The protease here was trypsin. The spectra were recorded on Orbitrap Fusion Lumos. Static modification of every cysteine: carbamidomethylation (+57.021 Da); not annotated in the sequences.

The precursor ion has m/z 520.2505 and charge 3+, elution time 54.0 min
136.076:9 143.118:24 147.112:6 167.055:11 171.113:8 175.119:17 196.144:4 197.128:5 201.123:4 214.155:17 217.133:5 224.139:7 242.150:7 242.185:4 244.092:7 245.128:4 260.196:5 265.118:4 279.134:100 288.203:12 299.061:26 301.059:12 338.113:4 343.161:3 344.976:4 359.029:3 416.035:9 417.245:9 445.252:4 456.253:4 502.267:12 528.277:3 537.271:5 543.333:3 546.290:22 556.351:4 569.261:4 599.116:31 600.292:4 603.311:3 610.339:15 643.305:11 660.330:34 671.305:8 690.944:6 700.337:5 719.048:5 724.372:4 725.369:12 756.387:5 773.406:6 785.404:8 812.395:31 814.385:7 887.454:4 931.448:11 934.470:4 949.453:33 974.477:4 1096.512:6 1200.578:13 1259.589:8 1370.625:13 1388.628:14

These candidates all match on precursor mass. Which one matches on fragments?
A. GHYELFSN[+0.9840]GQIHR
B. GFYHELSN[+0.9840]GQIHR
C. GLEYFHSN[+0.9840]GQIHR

C, sequence GLEYFHSN[+0.9840]GQIHR. Matched b and y ions by option: 4 for A, 4 for B and 9 for C.

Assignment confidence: near certain, 98%
Interpreted peaks: 136.076 is imm Y, 143.118 is a2, 171.113 is b2, 175.119 is y1, 610.339 is y5, 725.369 is y6, 812.395 is y7, 931.448 is y8-H2O, 949.453 is y8, 1096.512 is y9, 1259.589 is y10, 1370.625 is y11-H2O, 1388.628 is y11